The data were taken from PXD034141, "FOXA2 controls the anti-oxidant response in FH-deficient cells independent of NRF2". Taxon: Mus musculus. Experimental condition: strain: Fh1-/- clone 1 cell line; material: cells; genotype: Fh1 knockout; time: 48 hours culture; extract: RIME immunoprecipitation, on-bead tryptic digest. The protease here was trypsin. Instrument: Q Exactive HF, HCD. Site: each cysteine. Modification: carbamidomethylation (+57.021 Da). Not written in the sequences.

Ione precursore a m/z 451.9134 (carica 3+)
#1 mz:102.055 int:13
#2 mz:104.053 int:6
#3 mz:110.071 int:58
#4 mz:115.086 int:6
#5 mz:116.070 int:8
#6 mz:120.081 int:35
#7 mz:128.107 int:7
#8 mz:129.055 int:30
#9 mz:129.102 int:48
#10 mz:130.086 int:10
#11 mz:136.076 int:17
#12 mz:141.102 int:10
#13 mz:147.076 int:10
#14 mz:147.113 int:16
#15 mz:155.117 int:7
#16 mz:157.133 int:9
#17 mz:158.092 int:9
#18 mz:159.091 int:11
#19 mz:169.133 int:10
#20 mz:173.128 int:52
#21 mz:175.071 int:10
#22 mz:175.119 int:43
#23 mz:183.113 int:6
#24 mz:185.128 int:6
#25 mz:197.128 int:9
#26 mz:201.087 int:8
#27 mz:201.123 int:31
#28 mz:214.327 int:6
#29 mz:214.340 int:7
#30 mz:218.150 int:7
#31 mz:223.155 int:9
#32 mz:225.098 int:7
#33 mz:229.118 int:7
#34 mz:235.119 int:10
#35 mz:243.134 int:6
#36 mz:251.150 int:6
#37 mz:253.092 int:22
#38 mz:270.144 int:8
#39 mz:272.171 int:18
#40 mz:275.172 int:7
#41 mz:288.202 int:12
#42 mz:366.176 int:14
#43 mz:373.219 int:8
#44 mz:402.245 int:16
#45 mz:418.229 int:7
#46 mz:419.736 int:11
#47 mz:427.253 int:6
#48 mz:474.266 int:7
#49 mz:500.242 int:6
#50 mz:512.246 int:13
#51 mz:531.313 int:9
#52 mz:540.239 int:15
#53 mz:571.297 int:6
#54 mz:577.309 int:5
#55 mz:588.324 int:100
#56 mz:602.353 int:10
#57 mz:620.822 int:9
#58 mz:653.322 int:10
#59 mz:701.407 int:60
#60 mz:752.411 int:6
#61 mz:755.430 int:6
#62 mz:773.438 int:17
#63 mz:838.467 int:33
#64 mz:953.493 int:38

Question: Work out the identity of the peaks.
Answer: 110.07 = H immonium, 147.08 = int SS-CO, 158.09 = y1-NH3, 159.09 = W immonium, 173.13 = a2, 175.07 = int SS, 175.12 = y1, 183.11 = b2-H2O, 201.12 = b2, 223.16 = int HI-CO, 225.10 = int DH-CO, 229.12 = int ID, 251.15 = int HI, 253.09 = int DH, 270.14 = b3-H2O, 288.20 = y2, 366.18 = int IDH, 402.25 = y3, 419.74 = y6++, 571.30 = y4-NH3, 577.31 = y9++, 588.32 = y4, 620.82 = y10++, 653.32 = b6, 701.41 = y5, 838.47 = y6, 953.49 = y7

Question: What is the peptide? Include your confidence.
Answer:
1. ISSIDHIWNLR	99%

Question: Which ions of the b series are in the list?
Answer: b2 and b6.

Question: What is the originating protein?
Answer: Leucine-rich repeat and coiled-coil domain-containing protein 1 (Lrrcc1, Q69ZB0), residues 53 to 63.